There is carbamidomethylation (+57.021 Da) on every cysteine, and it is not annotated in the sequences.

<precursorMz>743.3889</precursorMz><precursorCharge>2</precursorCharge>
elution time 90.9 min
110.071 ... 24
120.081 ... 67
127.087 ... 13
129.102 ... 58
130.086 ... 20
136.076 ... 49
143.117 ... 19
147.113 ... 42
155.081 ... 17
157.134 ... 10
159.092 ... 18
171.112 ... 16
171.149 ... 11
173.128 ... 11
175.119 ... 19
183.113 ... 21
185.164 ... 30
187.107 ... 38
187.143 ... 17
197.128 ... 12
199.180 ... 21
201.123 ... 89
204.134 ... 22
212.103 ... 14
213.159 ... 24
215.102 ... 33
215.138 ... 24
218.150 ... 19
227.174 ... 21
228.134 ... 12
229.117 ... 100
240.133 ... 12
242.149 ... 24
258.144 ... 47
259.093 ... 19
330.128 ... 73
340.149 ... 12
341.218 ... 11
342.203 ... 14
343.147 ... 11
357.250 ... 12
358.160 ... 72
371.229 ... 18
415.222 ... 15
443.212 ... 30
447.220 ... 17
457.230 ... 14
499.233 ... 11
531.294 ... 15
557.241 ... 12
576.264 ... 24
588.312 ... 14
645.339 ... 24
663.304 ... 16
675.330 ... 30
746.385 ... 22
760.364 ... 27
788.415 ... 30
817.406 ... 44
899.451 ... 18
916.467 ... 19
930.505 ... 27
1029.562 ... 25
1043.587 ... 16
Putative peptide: VEEVLQIVENDAK - 0.90
PTMs: none | Monoisotopic mass: 1484.7722 Da | Error: -6.0 ppm | Cleavages seen: 10 of 12 | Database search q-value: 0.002
Interpreted peaks: {"y1-H2O": 129.102, "y1-NH3": 130.086, "y1": 147.113, "a2": 201.123, "y2": 218.150, "b2": 229.117, "b3-H2O": 340.149, "int(VLQ)": 341.218, "int(EVL)": 342.203, "b3": 358.160, "y4": 447.220, "b4": 457.230, "y5": 576.264, "y6": 675.330, "y7": 788.415, "y8-NH3": 899.451, "y8": 916.467, "y9": 1029.562}

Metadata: Fecal proteins reduced (DTT), alkylated (iodoacetamide), SP3 bead clean-up, trypsin digestion, two peptide elution fractions; nanoLC on Acclaim PepMap C18 coupled via TriVersa NanoMate to Q Exactive HF, full MS 350-1550 m/z at 120,000 resolution, label-free. Recorded for this sample: organism: human gut metagenome; material: feces. The proteins had been digested by trypsin. Spectrometer: Q Exactive HF.